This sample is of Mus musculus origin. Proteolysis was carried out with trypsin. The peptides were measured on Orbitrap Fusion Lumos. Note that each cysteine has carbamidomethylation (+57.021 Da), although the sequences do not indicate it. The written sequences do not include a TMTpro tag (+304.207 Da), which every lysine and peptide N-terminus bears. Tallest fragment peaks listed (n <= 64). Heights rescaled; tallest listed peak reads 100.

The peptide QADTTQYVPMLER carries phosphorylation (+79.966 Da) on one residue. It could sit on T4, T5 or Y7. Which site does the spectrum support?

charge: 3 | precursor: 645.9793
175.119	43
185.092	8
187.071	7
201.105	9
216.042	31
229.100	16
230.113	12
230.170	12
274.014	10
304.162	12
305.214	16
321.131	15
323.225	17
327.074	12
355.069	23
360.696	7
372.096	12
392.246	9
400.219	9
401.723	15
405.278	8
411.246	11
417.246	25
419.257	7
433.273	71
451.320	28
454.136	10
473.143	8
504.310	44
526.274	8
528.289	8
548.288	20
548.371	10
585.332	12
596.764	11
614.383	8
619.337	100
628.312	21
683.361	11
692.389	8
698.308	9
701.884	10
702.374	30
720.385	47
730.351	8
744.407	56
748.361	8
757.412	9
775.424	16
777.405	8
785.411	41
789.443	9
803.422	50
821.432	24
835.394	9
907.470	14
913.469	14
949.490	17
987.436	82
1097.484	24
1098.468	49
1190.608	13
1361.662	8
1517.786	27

Judged by b5 at 821.432, b6 at 949.490 and y7 at 987.436, the fit is to Y7 and not to T5. Supporting ion data: b4 at 720.385, b5 at 821.432 and y7 at 987.436. Fit: Y7, not T4. The site turns out to be Y7: QADTTQY[Phospho]VPMLER.

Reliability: very strong, 99%
Fragment matches: 175.119 is y1 | 187.071 is internal-AD | 201.105 is internal-PM-CO | 216.042 is imm. Y(ph) | 229.100 is internal-PM | 230.113 is internal-TQ | 304.162 is y2 | 305.214 is whole tag | 372.096 is internal-QY[Phospho] | 400.219 is y3-NH3 | 405.278 is a1 | 417.246 is y3 | 433.273 is b1 | 473.143 is internal-TQY[Phospho] | 504.310 is b2 | 548.288 is y4 | 619.337 is b3 | 628.312 is y5-NH3 | 692.389 is a4 | 702.374 is b4-H2O | 720.385 is b4 | 744.407 is y6 | 803.422 is b5-H2O | 821.432 is b5 | 949.490 is b6 | 987.436 is y7 | 1097.484 is y8-H2O | 1098.468 is y8-NH3